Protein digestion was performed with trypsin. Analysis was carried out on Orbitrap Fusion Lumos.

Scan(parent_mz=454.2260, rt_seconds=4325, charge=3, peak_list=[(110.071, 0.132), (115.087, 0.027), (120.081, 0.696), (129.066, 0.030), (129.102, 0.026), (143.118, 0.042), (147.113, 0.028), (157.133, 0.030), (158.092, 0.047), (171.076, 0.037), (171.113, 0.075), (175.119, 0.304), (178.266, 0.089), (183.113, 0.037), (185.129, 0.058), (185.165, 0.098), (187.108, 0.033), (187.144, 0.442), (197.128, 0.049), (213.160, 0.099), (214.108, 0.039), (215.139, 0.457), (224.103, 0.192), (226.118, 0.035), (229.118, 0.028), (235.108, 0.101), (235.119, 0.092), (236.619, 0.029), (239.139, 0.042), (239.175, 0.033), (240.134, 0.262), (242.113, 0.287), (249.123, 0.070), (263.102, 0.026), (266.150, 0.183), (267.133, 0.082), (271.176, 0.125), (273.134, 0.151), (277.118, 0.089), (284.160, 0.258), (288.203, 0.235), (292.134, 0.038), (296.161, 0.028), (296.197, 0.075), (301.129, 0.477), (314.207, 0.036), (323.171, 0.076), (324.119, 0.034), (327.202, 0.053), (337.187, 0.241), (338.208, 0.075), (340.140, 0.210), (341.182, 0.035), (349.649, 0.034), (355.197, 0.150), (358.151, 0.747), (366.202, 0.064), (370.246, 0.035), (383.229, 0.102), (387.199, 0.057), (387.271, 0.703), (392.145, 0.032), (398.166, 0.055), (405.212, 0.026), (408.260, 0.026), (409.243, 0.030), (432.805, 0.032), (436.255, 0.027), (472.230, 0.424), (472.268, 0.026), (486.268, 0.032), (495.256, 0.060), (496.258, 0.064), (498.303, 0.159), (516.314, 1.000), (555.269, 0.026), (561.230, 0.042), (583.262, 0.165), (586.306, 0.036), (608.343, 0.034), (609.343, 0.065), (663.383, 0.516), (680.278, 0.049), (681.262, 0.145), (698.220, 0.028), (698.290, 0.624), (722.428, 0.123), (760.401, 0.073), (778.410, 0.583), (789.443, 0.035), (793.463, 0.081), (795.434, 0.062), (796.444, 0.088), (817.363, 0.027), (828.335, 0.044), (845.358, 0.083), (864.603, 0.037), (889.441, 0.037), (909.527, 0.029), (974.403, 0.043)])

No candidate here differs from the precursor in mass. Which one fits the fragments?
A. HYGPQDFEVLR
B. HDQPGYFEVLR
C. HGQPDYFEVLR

HYGPQDFEVLR, labeled A. Matches among the b and y ions: 14 for A, 9 for B and 9 for C.

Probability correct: 99%
Annotation: y4 at 516.31; b3 at 358.15; y3 at 387.27; imm F at 120.08; b6 at 698.29; y6 at 778.41; y5 at 663.38; b2 at 301.13; y1 at 175.12; y2 at 288.20; b3-H2O at 340.14; b5 at 583.26; y4-H2O at 498.30; a2 at 273.13; b6-NH3 at 681.26; imm H at 110.07; y2-NH3 at 271.18; internal DF-CO at 235.11; internal VL at 213.16; internal VL-CO at 185.17; internal FE at 277.12; b7 at 845.36; y6-H2O at 760.40; internal FE-CO at 249.12; internal GPQD at 398.17; b6-H2O at 680.28; y1-NH3 at 158.09; b7-NH3 at 828.34; b8 at 974.40; b5(2+) at 292.13; y7-NH3 at 889.44; y3-NH3 at 370.25; internal PQ at 226.12; b6(2+) at 349.65; internal DFE at 392.15; internal EV at 229.12; a7 at 817.36; a5 at 555.27; internal DF at 263.10